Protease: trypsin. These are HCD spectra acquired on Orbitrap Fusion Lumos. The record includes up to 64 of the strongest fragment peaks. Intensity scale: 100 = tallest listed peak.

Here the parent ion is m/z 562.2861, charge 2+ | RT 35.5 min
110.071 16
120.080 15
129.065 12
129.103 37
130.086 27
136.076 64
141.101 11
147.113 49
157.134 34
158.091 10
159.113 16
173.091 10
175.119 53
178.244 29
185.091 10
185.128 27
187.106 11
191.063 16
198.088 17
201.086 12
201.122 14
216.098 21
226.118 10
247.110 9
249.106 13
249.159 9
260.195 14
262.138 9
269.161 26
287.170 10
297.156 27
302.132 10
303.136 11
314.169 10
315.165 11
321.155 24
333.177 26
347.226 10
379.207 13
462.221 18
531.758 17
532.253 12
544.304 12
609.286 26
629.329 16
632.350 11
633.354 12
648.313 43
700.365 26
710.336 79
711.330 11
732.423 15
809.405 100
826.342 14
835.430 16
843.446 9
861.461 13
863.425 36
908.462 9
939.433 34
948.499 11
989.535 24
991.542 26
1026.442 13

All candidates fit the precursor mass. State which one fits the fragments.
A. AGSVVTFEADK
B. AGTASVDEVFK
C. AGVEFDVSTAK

Candidate A: AGSVVTFEADK. Matched ions (b and y): 11 for A, 2 for B and 2 for C.

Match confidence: almost certain
Peak assignments: 120.080 (immonium F), 129.065 (b2), 129.103 (y1-H2O), 130.086 (y1-NH3), 147.113 (y1), 198.088 (b3-H2O), 216.098 (b3), 262.138 (y2), 287.170 (a4), 297.156 (b4-H2O), 315.165 (b4), 333.177 (y3), 462.221 (y4), 609.286 (y5), 710.336 (y6), 809.405 (y7), 908.462 (y8)